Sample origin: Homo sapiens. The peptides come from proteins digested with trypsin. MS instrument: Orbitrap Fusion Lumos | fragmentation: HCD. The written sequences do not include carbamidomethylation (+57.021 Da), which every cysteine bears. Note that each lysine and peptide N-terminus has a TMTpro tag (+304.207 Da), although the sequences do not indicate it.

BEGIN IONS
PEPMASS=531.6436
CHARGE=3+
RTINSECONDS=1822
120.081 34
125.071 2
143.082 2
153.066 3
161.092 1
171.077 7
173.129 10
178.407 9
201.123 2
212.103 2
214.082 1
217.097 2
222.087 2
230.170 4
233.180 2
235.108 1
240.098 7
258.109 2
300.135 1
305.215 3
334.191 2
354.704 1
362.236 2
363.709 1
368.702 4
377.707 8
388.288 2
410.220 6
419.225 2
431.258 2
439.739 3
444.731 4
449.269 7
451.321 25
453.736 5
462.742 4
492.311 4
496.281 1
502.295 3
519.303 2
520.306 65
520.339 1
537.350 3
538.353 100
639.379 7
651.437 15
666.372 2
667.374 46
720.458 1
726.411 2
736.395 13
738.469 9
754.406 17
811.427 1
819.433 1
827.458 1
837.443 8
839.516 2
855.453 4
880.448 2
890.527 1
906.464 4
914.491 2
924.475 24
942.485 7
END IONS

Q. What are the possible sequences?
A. GSAFSTSISK
Confidence in the match: 99%

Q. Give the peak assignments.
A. 120.081 (Imm-F), 173.129 (int SI-CO), 201.123 (int SI), 217.097 (int FS-H2O), 235.108 (int FS), 305.215 (intact tag), 362.236 (b1), 431.258 (b2-H2O), 449.269 (b2), 451.321 (y1), 492.311 (a3), 502.295 (b3-H2O), 520.306 (b3), 520.339 (y2-H2O), 538.353 (y2), 639.379 (a4), 651.437 (y3), 667.374 (b4), 720.458 (y4-H2O), 726.411 (a5), 736.395 (b5-H2O), 738.469 (y4), 754.406 (b5), 827.458 (a6), 837.443 (b6-H2O), 839.516 (y5), 855.453 (b6), 914.491 (a7), 924.475 (b7-H2O), 942.485 (b7)

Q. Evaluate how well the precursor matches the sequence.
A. The error is +1.4 ppm relative to the theoretical m/z of 531.6428.